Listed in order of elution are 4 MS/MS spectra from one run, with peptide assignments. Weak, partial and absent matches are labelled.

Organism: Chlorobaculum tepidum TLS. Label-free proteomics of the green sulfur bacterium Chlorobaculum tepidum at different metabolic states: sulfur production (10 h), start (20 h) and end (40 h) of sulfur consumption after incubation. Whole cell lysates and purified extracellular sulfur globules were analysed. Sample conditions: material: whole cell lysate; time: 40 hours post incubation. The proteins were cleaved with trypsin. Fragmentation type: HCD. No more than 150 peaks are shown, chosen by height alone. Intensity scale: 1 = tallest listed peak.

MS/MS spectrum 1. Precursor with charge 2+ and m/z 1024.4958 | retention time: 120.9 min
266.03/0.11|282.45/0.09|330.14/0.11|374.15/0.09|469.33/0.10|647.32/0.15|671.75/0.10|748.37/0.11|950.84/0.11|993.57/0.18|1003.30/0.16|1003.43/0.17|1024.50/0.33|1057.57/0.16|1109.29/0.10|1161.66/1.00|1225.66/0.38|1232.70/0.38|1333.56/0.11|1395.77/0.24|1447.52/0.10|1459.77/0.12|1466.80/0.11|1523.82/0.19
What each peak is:
647.32 y5
748.37 y6 +T
1057.57 y9 +PLV
1225.66 y11 +PA
1459.77 y13 +YA
330.14 b4
993.57 y9-64
1161.66 y11-64
1232.70 y12-64
1395.77 y13-64
1466.80 y14-64
1523.82 y15-64
1024.50 p^2+
Top hit: NTGGMGAYAPAPLVTPEVM(+15.99)R 90%
Modified residues: oxidation on M19

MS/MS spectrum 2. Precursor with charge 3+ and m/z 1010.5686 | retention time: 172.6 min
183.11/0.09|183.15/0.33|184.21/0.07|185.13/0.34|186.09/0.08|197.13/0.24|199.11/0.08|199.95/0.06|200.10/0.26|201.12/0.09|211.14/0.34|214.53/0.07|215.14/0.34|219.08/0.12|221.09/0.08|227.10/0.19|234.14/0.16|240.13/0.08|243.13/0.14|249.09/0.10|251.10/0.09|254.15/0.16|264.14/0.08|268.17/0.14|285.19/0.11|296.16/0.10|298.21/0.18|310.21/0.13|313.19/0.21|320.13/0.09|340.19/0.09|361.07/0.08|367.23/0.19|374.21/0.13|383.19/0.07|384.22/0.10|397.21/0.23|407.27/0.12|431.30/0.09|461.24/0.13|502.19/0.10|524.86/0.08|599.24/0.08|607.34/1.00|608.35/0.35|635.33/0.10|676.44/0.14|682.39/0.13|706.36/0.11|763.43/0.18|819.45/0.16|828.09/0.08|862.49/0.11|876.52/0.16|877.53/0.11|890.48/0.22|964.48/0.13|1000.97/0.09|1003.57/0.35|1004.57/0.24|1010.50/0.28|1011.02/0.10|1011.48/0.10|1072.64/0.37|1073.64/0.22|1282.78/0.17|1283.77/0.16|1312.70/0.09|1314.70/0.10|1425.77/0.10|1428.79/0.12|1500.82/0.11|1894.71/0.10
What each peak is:
234.14 y2 +SK
397.21 y3 +Y
199.11 y3^2+
607.34 y5 +PI
763.43 y7 +GV
876.52 y8 +I
1072.64 y10 +PV
1282.78 y12 +PL
185.13 b2 +AI
298.21 b3 +I
682.39 b9
890.48 b11 +AH
1003.57 b12 +L
1428.79 b17
862.49 a11
186.09 int GAG
200.10 int AGA
254.15 int PGV
268.17 int LPG
310.21 int LPV
313.19 int IAGA
320.13 int AM(+15.99)T
367.23 int LPGV
374.21 int PIY
407.27 int PLPV
461.24 int PIYS
608.35 y5 M+1
877.53 y8 M+1
1004.57 b12 M+1
1073.64 y10 M+1
1283.77 y12 M+1
Top hit: AIIAGAGGAAHLPGVTAAM(+15.99)TPLPVIGVPIYSK 90%
Modified residues: oxidation on M19

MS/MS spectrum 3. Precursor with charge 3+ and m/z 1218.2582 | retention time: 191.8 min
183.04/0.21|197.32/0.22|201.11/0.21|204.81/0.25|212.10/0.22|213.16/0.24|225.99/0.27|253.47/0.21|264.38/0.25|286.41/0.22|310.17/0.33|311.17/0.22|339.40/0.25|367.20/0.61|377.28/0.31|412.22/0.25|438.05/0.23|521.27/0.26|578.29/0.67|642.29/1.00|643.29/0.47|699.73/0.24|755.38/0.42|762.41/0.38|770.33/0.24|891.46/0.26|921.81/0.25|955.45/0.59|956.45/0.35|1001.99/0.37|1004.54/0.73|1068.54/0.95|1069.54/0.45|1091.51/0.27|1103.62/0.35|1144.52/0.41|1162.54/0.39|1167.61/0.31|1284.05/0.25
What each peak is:
310.17 y2 +YK
367.20 y3 +G
642.29 y6 +GM(+15.99)A
755.38 y7 +I
955.45 y9 +EA
1068.54 y10 +I
1167.61 y11 +V
1091.51 b12
1162.54 b13 +A
521.27 y5-64
578.29 y6-64
762.41 y8-64
891.46 y9-64
1004.54 y10-64
1103.62 y11-64
412.22 b5-18
1144.52 b13-18
212.10 int PN
213.16 int LV
311.17 int PNV
643.29 y6 M+1
956.45 y9 M+1
1069.54 y10 M+1
Top hit: GLSTAVGDEGGFAPNVESNEQAIELVIEAIGM(+15.99)AGYK 90%
Modified residues: oxidation on M32

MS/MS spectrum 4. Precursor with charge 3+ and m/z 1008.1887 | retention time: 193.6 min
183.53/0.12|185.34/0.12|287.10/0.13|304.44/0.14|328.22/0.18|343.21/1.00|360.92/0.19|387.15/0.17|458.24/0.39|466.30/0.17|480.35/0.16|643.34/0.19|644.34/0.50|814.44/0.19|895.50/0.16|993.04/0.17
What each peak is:
343.21 y3 +PAR
458.24 y4 +D
644.34 y6 +SV
814.44 y8 +GI
643.34 b6
328.22 a3
387.15 int EEQ
466.30 int PVVVA
Top hit: LLEMGVPVVVALNMVDAAEEQGISVDPAR 60%